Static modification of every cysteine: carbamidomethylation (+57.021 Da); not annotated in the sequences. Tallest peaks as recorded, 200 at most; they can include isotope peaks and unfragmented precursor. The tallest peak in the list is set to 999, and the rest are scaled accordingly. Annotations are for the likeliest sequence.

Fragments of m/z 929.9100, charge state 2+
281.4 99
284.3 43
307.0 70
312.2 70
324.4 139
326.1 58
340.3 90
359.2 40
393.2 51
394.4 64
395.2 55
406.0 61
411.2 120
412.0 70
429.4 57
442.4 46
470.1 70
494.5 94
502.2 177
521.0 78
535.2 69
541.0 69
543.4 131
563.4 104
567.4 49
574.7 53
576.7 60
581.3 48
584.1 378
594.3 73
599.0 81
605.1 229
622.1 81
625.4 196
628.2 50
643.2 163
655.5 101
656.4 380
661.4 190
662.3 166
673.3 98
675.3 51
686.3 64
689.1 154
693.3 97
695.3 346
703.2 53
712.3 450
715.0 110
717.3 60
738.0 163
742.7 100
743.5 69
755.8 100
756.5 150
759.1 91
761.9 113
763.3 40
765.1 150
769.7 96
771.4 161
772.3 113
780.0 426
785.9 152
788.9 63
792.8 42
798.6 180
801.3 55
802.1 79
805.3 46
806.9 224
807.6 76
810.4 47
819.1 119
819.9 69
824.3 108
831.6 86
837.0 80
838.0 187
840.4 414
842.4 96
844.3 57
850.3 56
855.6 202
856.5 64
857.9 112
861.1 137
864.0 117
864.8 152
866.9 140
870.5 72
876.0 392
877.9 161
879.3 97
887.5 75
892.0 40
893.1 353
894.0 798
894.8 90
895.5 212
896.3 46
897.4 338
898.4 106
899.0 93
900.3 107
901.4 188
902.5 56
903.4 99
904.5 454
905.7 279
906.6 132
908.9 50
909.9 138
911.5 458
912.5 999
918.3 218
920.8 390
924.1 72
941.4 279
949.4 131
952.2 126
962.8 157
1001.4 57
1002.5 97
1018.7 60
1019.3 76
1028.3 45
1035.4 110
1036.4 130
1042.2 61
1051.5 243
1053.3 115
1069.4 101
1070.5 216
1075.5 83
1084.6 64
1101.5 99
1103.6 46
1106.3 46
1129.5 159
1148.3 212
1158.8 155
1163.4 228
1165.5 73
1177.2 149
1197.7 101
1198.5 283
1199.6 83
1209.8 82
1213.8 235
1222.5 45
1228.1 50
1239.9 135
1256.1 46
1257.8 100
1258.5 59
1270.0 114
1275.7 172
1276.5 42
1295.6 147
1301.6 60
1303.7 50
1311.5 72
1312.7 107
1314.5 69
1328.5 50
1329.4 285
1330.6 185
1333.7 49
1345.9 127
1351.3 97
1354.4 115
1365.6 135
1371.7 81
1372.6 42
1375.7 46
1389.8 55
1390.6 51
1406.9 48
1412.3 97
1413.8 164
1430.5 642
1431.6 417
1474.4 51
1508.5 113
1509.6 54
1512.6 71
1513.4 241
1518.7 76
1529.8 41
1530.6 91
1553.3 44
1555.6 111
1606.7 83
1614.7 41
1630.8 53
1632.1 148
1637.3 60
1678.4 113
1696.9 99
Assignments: 307.0 is y2; 312.2 is b3-H2O; 411.2 is b4-H2O; 470.1 is y3; 502.2 is a5; 584.1 is y4; 643.2 is b6-H2O; 656.4 is y10-H2O^2; 661.4 is b6; 712.3 is y5; 840.4 is y6; 900.3 is b8-H2O; 901.4 is b8-NH3; 902.5 is b8-NH3 isotope; 918.3 is b8; 920.8 is precursor-H2O^2; 941.4 is y7; 1001.4 is b9-H2O; 1019.3 is b9; 1069.4 is y8; 1129.5 is b10-H2O; 1198.5 is y9; 1199.6 is y9 isotope; 1258.5 is b11-NH3; 1275.7 is b11; 1311.5 is y10-H2O; 1329.4 is y10; 1330.6 is y10 isotope; 1430.5 is y11; 1431.6 is y11 isotope; 1512.6 is y12-NH3; 1529.8 is y12; 1630.8 is y13
Top hit: MPTVTMEQTQQNYCK - near certain, 99%
PTMs: only the fixed ones
Monoisotopic mass: 1857.8059 Da
Precursor error: -0.3 ppm
Matched intensity: 24%
Bond coverage: 12 of 14
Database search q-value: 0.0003
Species: Ceratopteris richardii
Observed mass: 1857.805 Da

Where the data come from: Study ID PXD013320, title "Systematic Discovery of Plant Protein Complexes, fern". Species sampled: Ceratopteris richardii. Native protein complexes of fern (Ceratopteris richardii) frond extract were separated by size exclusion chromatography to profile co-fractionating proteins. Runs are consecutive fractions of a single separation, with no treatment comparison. Sample conditions: run type: fraction series; material: frond extract; extract: native extract, size exclusion chromatography. Digestion enzyme: trypsin. Source instrument: Orbitrap Fusion. Fragment masses are of low resolution, good to about 0.5 m/z.